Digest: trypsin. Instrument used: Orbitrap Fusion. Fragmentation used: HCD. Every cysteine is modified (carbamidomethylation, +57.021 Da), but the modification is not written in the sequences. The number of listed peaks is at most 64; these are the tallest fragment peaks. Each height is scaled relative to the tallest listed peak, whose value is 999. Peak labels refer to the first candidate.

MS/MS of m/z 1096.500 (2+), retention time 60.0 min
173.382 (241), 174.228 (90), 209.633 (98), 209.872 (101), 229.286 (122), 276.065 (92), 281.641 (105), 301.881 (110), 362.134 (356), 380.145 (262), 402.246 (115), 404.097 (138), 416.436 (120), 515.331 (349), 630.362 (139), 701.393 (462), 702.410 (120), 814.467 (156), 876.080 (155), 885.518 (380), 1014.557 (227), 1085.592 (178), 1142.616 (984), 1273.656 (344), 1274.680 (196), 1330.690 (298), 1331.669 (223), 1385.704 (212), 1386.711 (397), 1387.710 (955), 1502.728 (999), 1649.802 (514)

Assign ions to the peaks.
402.25  y(3) +INR
515.33  y(4) +L
630.36  y(5) +D
701.39  y(6) +A
885.52  y(8) +AI
1014.56  y(9) +E
1085.59  y(10) +A
1142.62  y(11) +G
1273.66  y(12) +M
1330.69  y(13) +G
1387.71  y(14) +G
1502.73  y(15) +D
1649.80  y(16) +F
380.15  b(3) +YSE
362.13  b(3)-H2O

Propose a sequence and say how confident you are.
#1 YSEYFDGGMGAEAIADLINR - 99%

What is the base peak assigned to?
m/z 1502.728 represents y(15), namely the last 15 residues (DGGMGAEAIADLINR), charge 1+.

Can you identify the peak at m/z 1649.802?
The peak at m/z 1649.802 is the ion y(16), which here means the last 16 residues (FDGGMGAEAIADLINR), charge 1+.